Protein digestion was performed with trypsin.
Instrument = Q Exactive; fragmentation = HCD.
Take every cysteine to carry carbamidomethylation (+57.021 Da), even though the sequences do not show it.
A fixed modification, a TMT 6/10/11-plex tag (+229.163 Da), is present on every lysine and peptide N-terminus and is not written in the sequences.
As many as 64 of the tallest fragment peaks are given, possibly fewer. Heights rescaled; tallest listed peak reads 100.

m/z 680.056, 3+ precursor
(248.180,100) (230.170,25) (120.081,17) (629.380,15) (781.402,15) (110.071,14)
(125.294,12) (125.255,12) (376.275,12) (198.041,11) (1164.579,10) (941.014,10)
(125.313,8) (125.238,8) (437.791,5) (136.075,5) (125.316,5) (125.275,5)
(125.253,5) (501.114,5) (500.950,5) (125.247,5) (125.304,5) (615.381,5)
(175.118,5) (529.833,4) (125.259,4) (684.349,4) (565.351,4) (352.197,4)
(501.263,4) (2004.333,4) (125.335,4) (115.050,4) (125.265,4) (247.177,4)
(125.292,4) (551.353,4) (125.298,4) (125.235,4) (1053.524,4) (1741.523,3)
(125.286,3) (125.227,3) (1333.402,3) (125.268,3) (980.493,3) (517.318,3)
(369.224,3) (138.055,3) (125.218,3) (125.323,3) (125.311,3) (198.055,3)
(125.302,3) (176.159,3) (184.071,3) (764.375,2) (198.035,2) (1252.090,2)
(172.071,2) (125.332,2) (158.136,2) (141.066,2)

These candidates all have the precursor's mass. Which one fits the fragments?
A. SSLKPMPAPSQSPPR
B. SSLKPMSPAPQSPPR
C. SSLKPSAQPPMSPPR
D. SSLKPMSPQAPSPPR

(C)

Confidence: very high, 99%
Identified fragments:
175.12 → y1
230.17 → tag ion
352.20 → y3-NH3
369.22 → y3
437.79 → b4²⁺
517.32 → b3
529.83 → b6²⁺
565.35 → b7²⁺
629.38 → b8²⁺
684.35 → y6
764.38 → y7-NH3
781.40 → y7
980.49 → y9
1164.58 → y11